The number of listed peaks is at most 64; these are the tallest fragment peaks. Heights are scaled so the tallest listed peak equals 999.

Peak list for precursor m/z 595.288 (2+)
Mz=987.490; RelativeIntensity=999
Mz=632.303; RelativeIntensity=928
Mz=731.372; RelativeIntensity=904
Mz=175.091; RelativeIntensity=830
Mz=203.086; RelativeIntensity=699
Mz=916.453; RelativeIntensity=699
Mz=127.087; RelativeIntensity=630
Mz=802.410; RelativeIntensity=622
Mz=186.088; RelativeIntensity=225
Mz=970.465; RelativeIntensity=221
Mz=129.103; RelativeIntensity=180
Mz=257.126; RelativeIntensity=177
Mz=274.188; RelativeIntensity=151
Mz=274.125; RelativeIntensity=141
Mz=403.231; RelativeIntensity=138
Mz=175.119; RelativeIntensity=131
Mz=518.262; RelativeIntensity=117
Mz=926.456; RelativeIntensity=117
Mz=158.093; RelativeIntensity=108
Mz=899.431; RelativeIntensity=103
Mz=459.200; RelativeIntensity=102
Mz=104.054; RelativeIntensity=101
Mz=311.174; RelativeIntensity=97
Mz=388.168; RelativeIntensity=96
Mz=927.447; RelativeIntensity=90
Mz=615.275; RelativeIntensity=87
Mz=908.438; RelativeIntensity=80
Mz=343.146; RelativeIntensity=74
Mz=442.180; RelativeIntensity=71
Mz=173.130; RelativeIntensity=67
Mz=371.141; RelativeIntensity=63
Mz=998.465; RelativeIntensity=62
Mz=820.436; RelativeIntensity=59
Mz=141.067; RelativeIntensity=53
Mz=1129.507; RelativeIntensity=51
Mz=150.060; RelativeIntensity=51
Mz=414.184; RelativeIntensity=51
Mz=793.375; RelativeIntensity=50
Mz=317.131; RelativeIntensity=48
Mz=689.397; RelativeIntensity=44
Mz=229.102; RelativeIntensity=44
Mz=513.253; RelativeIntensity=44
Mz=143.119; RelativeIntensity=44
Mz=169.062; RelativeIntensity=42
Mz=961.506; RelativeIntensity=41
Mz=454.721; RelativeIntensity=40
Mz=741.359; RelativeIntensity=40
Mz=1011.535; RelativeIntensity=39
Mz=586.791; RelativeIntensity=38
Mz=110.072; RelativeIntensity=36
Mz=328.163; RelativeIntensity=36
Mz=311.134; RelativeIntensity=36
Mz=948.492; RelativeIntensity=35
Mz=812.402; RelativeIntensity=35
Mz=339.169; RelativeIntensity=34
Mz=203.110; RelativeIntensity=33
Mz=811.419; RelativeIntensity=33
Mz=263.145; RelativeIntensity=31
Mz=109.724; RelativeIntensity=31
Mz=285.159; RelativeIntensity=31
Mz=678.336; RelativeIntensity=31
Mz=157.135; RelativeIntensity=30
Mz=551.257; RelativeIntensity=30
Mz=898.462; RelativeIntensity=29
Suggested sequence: AMANAVNDEVR - near certain
Modifications: none
Formula: C47H80N16O18S
Calculated mass: 1188.5557 Da
Explained intensity: 75%
Bonds covered: 9 of 10
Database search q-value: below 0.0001
Protein: Multidrug transporter AcrB (C3Y92_00850, A0A4P6HHP1)
Residues: 168-178
Observed mass: 1188.561 Da
Residues whose order the peaks leave open: A1-M2
Peak labels: 104.054 imm(M), 158.093 y1-NH3+, 175.091 a2+, 175.119 y1+, 186.088 AN internal, 203.086 b2+, 257.126 ANA internal, 274.125 b3+, 274.188 y2+, 285.159 NAV internal, 317.131 MAN internal, 371.141 b4-NH3+, 388.168 b4+, 403.231 y3+, 442.180 b5-NH3+, 459.200 b5+, 518.262 y4+, 551.257 y10-NH3++, 615.275 y5-NH3+, 632.303 y5+, 731.372 y6+, 802.410 y7+, 899.431 y8-NH3+, 916.453 y8+, 970.465 y9-NH3+, 987.490 y9+

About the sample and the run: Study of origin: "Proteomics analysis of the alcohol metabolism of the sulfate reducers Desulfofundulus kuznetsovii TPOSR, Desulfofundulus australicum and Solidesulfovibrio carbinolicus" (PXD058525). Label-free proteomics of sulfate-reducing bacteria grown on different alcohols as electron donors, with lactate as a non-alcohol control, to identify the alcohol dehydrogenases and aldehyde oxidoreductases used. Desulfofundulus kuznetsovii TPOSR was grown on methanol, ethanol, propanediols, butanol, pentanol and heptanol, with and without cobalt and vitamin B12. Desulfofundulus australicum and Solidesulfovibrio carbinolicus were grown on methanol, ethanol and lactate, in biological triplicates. Sample conditions: material: cells; genotype: wild type; treatment: electron donor: methanol; dose: 20 mM; medium: sulfate basal medium with cobalt and vitamin B12; time: mid-exponential phase. The proteins had been digested by trypsin. Precursors were fragmented using HCD; instrument: Orbitrap Exploris 480.